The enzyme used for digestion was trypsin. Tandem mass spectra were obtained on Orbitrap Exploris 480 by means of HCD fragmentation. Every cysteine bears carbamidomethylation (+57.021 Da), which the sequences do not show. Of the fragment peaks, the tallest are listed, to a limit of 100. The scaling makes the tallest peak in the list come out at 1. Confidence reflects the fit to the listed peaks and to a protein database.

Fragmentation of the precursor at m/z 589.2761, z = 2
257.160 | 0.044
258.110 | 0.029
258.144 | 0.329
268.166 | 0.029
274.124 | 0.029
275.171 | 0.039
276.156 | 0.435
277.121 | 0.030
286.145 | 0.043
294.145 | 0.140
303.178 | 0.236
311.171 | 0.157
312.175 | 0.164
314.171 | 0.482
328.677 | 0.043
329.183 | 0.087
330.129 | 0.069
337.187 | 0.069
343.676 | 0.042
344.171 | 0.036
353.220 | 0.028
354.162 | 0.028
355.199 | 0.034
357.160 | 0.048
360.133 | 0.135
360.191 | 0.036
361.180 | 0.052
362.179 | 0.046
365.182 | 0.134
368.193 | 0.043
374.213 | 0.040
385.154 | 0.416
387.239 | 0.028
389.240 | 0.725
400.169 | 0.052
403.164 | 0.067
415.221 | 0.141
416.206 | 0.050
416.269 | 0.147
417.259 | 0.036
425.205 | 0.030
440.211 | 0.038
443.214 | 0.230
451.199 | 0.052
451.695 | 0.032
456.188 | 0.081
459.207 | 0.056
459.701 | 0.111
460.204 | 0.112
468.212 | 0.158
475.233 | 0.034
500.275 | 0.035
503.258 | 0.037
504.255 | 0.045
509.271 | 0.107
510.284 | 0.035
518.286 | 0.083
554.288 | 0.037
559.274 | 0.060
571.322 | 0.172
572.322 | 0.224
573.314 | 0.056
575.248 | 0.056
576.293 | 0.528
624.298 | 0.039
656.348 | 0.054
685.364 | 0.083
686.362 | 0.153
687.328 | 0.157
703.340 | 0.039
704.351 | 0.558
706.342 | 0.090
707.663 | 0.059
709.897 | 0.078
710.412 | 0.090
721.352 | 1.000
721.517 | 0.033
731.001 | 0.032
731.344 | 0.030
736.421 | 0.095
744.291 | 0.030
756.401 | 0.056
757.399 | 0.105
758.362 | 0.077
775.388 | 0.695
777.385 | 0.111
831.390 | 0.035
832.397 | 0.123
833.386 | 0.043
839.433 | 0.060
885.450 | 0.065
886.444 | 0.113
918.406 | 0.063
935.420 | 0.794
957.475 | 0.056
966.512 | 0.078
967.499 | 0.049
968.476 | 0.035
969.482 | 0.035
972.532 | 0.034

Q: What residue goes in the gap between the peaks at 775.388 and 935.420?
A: The separation is 160.032, consistent with cysteine (C) with carbamidomethylation at residue mass 160.031.

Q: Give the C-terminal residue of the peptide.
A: R, that is, arginine.

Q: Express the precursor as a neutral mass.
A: The neutral mass is 1176.538 Da, from (m/z − 1.00728) × 2.

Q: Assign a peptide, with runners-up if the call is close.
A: EICAQCLQR
Assignment confidence: 0.99

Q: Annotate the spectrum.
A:
- 303.178: y2
- 360.133: internal CAQ
- 385.154: b3-H2O
- 403.164: b3
- 456.188: b4-H2O
- 459.701: y7-NH3^2+
- 460.204: y7-NH3^2+ M+1
- 468.212: y7^2+
- 576.293: y4
- 687.328: y5-NH3
- 704.351: y5
- 758.362: y6-NH3
- 775.388: y6
- 935.420: y7

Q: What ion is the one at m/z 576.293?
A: The peak at m/z 576.293 comes from y4, that is, the last 4 residues (CLQR), charge 1+.